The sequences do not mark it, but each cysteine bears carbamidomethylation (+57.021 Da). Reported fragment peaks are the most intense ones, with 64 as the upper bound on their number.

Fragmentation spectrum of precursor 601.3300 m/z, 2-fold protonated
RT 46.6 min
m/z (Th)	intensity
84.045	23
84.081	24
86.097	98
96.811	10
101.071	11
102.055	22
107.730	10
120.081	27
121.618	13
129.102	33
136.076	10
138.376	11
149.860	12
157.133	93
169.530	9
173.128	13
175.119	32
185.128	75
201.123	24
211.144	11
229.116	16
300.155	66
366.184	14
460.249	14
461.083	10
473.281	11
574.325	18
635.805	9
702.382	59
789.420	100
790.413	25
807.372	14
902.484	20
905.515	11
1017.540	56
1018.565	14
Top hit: ALDLSGATLQGR
Confidence: very strong
Mods: none | Formula: C50H88N16O18 | Bond coverage: 7 of 11 | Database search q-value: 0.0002 | Protein: RRM domain-containing protein (ASPBRDRAFT_59357, A0A1L9U5H6) | Location: 136-147 | Measured neutral mass: 1200.645 Da | Stretches of unproven order: A1-L2, G6-A7, L9-G11
Assigned peaks: imm(Q-NH3) at 84.045, imm(L/I) at 86.097, imm(Q) at 101.071, a2+ at 157.133, internal-LS-CO at 173.128, y1+ at 175.119, b2+ at 185.128, internal-LS at 201.123, internal-LD at 229.116, b3+ at 300.155, y4+ at 473.281, y5+ at 574.325, y7+ at 702.382, y8+ at 789.420

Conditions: The sample analysed here came from Aspergillus brasiliensis CBS 101740. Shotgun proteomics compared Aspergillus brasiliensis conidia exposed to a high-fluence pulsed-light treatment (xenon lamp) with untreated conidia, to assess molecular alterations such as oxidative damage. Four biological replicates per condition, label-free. Sample details: strain: CBS 101740; material: conidia; treatment: pulsed light; dose: 1.24 J/cm2. Enzymatic digestion was performed using trypsin. Recorded on Q Exactive HF.